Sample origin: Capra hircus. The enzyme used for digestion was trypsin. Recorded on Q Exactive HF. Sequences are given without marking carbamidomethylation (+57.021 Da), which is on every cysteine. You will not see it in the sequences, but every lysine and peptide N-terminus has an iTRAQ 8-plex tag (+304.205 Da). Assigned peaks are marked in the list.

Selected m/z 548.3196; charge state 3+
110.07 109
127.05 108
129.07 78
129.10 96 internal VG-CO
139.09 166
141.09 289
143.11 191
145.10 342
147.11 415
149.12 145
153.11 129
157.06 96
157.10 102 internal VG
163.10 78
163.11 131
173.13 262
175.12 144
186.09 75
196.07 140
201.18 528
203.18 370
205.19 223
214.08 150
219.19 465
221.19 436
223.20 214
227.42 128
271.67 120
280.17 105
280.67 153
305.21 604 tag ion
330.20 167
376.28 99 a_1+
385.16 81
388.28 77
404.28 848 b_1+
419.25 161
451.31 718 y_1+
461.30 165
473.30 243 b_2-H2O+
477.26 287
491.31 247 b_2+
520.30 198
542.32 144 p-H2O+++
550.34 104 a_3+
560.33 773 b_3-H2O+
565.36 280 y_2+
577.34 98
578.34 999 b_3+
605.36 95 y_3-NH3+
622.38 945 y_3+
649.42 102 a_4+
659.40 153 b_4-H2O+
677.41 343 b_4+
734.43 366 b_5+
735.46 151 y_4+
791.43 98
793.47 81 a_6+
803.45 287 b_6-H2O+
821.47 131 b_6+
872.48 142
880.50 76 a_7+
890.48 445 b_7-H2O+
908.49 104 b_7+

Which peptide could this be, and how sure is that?
VSSVGSSLGNK (99%)

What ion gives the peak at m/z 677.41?
m/z 677.41 is identified as b_4+, representing the first 4 residues (VSSV), charge 1+.

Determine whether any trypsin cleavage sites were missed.
There are none.

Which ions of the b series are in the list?
b1, b2, b3, b4, b5, b6 and b7.

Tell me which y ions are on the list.
y1, y2, y3 and y4.